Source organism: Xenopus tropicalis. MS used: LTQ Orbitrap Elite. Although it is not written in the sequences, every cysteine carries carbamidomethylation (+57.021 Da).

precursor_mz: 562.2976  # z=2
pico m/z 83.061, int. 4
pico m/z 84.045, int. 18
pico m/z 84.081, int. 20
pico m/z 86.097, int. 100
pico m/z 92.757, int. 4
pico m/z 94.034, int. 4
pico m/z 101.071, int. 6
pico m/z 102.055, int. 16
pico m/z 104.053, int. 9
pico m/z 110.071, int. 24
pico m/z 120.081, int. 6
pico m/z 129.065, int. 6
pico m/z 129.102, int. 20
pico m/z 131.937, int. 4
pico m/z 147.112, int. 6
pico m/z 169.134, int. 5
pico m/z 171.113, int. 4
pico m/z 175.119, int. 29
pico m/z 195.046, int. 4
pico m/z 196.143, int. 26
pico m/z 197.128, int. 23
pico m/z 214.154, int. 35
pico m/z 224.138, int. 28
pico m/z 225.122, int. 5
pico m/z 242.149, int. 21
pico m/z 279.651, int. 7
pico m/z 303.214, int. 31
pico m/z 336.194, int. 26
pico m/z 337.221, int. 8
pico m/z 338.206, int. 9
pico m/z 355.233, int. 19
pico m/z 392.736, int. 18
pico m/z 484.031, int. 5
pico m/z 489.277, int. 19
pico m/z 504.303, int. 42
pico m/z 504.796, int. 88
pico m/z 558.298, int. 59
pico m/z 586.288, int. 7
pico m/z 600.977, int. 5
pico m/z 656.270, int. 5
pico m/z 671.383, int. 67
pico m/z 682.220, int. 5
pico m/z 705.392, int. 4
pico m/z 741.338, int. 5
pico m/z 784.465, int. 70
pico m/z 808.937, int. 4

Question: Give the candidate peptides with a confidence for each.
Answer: QLLLS[Phospho]GEKR (99%)

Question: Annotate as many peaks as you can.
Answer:
  84.045 Imm-E-H2O
  84.081 Imm-K-NH3
  86.097 Imm-L/I
  101.071 a1
  102.055 Imm-E
  175.119 y1
  214.154 a2
  224.138 b2-H2O
  225.122 b2-NH3
  242.149 b2
  279.651 y5-H3PO4++
  303.214 y2
  336.194 y6-H3PO4++
  337.221 b3-H2O
  338.206 b3-NH3
  355.233 b3
  392.736 y7-H3PO4++
  489.277 y4
  558.298 y5-H3PO4
  656.270 y5
  671.383 y6-H3PO4
  784.465 y7-H3PO4